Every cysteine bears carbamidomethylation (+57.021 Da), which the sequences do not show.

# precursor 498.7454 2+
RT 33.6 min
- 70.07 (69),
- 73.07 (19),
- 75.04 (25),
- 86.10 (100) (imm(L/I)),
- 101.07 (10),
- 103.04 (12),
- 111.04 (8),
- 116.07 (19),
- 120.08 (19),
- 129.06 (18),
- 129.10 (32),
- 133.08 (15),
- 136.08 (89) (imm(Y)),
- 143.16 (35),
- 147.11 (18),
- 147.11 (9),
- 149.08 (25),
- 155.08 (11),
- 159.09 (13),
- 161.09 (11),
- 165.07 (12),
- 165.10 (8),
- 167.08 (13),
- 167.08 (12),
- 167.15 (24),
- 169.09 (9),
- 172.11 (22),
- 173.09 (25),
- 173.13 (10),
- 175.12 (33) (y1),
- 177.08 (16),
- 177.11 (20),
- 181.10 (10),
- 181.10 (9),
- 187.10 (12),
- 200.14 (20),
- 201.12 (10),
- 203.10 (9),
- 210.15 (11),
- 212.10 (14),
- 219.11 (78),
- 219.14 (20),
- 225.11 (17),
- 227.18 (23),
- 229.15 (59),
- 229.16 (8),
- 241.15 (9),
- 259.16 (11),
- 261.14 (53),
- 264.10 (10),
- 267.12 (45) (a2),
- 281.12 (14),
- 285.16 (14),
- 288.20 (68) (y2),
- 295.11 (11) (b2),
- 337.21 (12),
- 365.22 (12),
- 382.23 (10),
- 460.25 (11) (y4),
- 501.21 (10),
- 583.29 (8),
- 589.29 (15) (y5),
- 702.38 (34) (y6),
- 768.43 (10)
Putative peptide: YMIEGDLR
Assignment confidence: 99%
Modifications: none | Mass error: +1.6 ppm | Bonds covered: 5 of 7

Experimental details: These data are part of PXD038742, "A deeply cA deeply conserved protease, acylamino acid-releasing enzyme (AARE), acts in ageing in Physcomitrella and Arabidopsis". Experimental condition: organism: Physcomitrella patens. Digestion enzyme: trypsin. Mass spectrometer: Q Exactive.